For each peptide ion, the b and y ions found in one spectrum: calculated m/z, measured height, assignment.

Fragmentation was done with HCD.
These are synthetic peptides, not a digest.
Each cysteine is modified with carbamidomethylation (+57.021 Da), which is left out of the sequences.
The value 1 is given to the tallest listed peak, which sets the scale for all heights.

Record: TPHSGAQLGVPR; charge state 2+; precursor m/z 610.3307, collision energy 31
175.119(0.028) <y1+>
199.108(0.034) <b2+>
272.172(0.082) <y2+>
336.167(0.068) <b3+>
371.240(0.013) <y3+>
423.199(0.016) <b4+>
428.262(0.061) <y4+>
480.220(0.005) <b5+>
511.281(1.000) <y10++>
541.346(0.045) <y5+>
559.807(0.115) <y11++>
669.404(0.044) <y6+>
679.316(0.004) <b7+>
740.441(0.047) <y7+>
792.400(0.003) <b8+>
797.463(0.307) <y8+>
849.421(0.007) <b9+>
884.495(0.559) <y9+>
948.490(0.014) <b10+>
1021.554(0.146) <y10+>
1118.607(0.004) <y11+>

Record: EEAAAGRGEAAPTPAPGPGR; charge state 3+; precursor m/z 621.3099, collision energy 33
175.119(0.167) <y1+>
242.137(0.346) <y5++>
259.092(0.224) <b2+>
326.182(0.315) <y7++>
330.130(0.144) <b3+>
386.215(0.182) <y4+>
483.267(0.870) <y5+>
651.357(1.000) <y7+>
731.381(0.235) <y16++>
766.900(0.278) <y17++>
802.419(0.456) <y18++>
849.458(0.202) <y9+>
1013.465(0.596) <b11+>

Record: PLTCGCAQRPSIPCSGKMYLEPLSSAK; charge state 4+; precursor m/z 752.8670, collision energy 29
147.113(0.196) <y1+>
211.144(0.192) <b2+>
218.150(0.088) <y2+>
305.182(0.094) <y3+>
312.192(0.250) <b3+>
392.214(0.122) <y4+>
472.222(0.186) <b4+>
505.298(0.034) <y5+>
522.739(0.107) <b9++>
556.609(0.043) <y15+++>
569.794(0.042) <y10++>
602.351(0.677) <y6+>
614.782(0.053) <b11++>
624.296(0.068) <b17+++>
633.842(0.062) <y11++>
667.976(0.130) <b18+++>
671.324(0.337) <b12++>
705.869(0.063) <y13++>
722.330(0.092) <b19+++>
731.393(0.416) <y7+>
774.064(0.052) <y21+++>
799.865(0.074) <b14++>
803.039(0.088) <b21+++>
827.408(0.135) <y22+++>
834.410(0.341) <y15++>
843.381(0.103) <b15++>
844.477(0.329) <y8+>
846.415(0.606) <y23+++>
871.892(0.102) <b16++>
899.759(1.000) <y24+++>
934.468(0.088) <y17++>
935.940(0.088) <b17++>
982.995(0.091) <y18++>
1007.541(0.433) <y9+>
1138.581(0.340) <y10+>
1341.640(0.125) <b12+>

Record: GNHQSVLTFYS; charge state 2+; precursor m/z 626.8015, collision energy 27
106.050(0.007) <y1+>
269.113(1.000) <y2+>
309.131(0.038) <b3+>
312.148(0.017) <b6++>
368.690(0.007) <b7++>
416.182(0.094) <y3+>
419.214(0.108) <b8++>
437.189(0.113) <b4+>
492.749(0.233) <b9++>
517.229(0.046) <y4+>
524.221(0.076) <b5+>
574.280(0.080) <b10++>
623.290(0.240) <b6+>
630.313(0.028) <y5+>
736.374(0.396) <b7+>
837.421(0.533) <b8+>
984.490(0.839) <b9+>
1147.553(0.031) <b10+>

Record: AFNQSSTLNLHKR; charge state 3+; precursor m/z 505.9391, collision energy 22
175.119(0.021) <y1+>
219.113(0.164) <b2+>
333.156(0.029) <b3+>
441.269(0.014) <y7++>
461.214(0.025) <b4+>
484.785(0.077) <y8++>
528.301(0.283) <y9++>
548.246(0.011) <b5+>
592.331(0.159) <y10++>
649.352(1.000) <y11++>
667.400(0.011) <y5+>
722.886(0.046) <y12++>
1055.596(0.011) <y9+>

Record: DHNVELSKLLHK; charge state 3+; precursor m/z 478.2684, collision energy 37
147.113(0.228) <y1+>
253.093(1.000) <b2+>
284.172(0.382) <y2+>
319.721(0.027) <y5++>
363.237(0.029) <y6++>
367.136(0.557) <b3+>
397.256(0.167) <y3+>
419.779(0.024) <y7++>
466.204(0.454) <b4+>
484.300(0.011) <y8++>
510.340(0.232) <y4+>
518.775(0.016) <b9++>
533.835(0.017) <y9++>
575.317(0.007) <b10++>
590.856(0.025) <y10++>
595.247(0.438) <b5+>
638.435(0.114) <y5+>
643.846(0.015) <b11++>
708.331(0.079) <b6+>
725.467(0.174) <y6+>
795.363(0.035) <b7+>
838.551(0.060) <y7+>
923.458(0.016) <b8+>
967.594(0.054) <y8+>
1036.542(0.009) <b9+>
1149.626(0.008) <b10+>

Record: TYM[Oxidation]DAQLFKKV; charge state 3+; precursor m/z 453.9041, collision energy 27
118.086(0.046) <y1+>
246.181(0.275) <y2+>
261.176(0.014) <y4++>
265.118(0.181) <b2+>
317.718(0.022) <y5++>
374.276(0.149) <y3+>
381.747(0.025) <y6++>
412.154(0.030) <b3+>
417.266(0.121) <y7++>
474.779(0.228) <y8++>
521.345(0.208) <y4+>
527.181(0.074) <b4+>
548.297(1.000) <y9++>
598.218(0.048) <b5+>
621.813(0.030) <b10++>
629.829(0.365) <y10++>
634.429(0.203) <y5+>
726.276(0.027) <b6+>
762.487(0.072) <y6+>
833.524(0.107) <y7+>
948.551(0.131) <y8+>

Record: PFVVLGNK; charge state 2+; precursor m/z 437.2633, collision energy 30
147.113(0.851) <y1+>
245.128(0.731) <b2+>
261.156(0.166) <y2+>
318.177(0.334) <y3+>
344.197(1.000) <b3+>
431.261(0.340) <y4+>
443.265(0.104) <b4+>
530.330(0.435) <y5+>
629.398(0.605) <y6+>
776.466(0.479) <y7+>

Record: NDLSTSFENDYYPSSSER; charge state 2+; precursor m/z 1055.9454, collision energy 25
175.119(0.028) <y1+>
230.077(0.096) <b2+>
304.162(0.011) <y2+>
343.161(0.180) <b3+>
391.194(0.051) <y3+>
430.193(0.068) <b4+>
478.226(0.042) <y4+>
531.241(0.008) <b5+>
565.258(0.040) <y5+>
618.273(0.013) <b6+>
662.310(1.000) <y6+>
765.341(0.011) <b7+>
825.374(0.244) <y7+>
841.352(0.012) <y14++>
884.868(0.012) <y15++>
894.384(0.027) <b8+>
941.411(0.028) <y16++>
988.437(0.120) <y8+>
1008.427(0.008) <b9+>
1103.464(0.081) <y9+>
1123.454(0.041) <b10+>
1217.507(0.164) <y10+>
1286.517(0.051) <b11+>
1346.550(0.173) <y11+>
1449.580(0.083) <b12+>
1493.618(0.160) <y12+>
1580.650(0.169) <y13+>
1681.698(0.093) <y14+>
1768.730(0.120) <y15+>

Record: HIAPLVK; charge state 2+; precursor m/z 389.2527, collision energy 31
147.113(1.000) <y1+>
246.181(0.321) <y2+>
251.150(0.808) <b2+>
322.187(0.538) <b3+>
419.240(0.124) <b4+>
456.318(0.275) <y4+>
527.355(0.505) <y5+>
532.324(0.830) <b5+>
631.393(0.171) <b6+>
640.439(0.273) <y6+>

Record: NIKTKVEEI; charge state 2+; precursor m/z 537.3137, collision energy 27
132.102(0.115) <y1+>
228.134(0.332) <b2+>
261.145(0.084) <y2+>
356.229(0.025) <b3+>
390.187(0.036) <y3+>
407.245(0.036) <b7++>
423.750(0.215) <y7++>
471.766(0.320) <b8++>
480.292(0.144) <y8++>
489.255(0.019) <y4+>
585.372(0.049) <b5+>
617.350(0.057) <y5+>
684.440(0.100) <b6+>
718.398(0.408) <y6+>
813.483(0.165) <b7+>
846.493(1.000) <y7+>
942.525(0.055) <b8+>